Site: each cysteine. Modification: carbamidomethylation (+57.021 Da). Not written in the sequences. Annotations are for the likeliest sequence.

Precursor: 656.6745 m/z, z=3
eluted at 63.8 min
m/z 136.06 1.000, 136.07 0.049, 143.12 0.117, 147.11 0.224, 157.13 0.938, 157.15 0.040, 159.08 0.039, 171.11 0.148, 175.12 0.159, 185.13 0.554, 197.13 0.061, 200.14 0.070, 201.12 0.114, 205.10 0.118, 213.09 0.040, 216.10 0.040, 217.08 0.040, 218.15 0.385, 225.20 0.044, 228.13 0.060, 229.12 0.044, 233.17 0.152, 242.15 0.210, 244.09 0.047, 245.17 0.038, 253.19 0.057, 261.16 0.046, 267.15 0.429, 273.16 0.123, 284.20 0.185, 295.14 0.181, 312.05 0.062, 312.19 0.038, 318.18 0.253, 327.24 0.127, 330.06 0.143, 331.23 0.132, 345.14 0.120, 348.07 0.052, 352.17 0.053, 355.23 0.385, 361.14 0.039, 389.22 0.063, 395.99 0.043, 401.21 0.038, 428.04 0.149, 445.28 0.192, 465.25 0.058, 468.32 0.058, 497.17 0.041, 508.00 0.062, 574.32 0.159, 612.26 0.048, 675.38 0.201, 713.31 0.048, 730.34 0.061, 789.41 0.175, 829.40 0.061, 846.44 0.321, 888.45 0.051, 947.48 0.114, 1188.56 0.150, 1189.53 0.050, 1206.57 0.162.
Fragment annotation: 143.12: int IG-28; 147.11: y1; 157.13: a2; 159.08: int TG; 171.11: int IG; 185.13: b2; 200.14: y2-18; 201.12: y2-17; 205.10: int FG; 216.10: int NT; 217.08: int DT; 218.15: y2; 228.13: int NI; 233.17: int IF-28; 244.09: int EN; 261.16: int IF; 267.15: int FF-28; 284.20: int IIG; 295.14: int FF; 318.18: int GIF; 327.24: a4; 331.23: y3; 345.14: int NTE; 352.17: int FFG; 355.23: b4; 361.14: int GSDT; 445.28: y4; 465.25: int GIFF; 468.32: b5; 574.32: y5; 675.38: y6; 789.41: y7; 829.40: y8-17; 846.44: y8; 947.48: y9; 1188.56: y12-18; 1189.53: y12-17; 1206.57: y12
Possible identities:
1. AIIGIFFGSDTGNTENIAK: 98%
Modified residues: none
Molecular formula: C88H138N22O29
Calculated monoisotopic mass: 1967.0000 Da
Intensity explained: 71%
Cleavages seen: 13 of 18
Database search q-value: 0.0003
Precursor neutral mass: 1967.002 Da
Stretches of unproven order: A1-I2, I3-G4, G8-D10

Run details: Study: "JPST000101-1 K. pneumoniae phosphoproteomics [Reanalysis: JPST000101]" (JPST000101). organism=Klebsiella pneumoniae. Peptides were generated by digestion with trypsin. Acquired on TripleTOF 5600.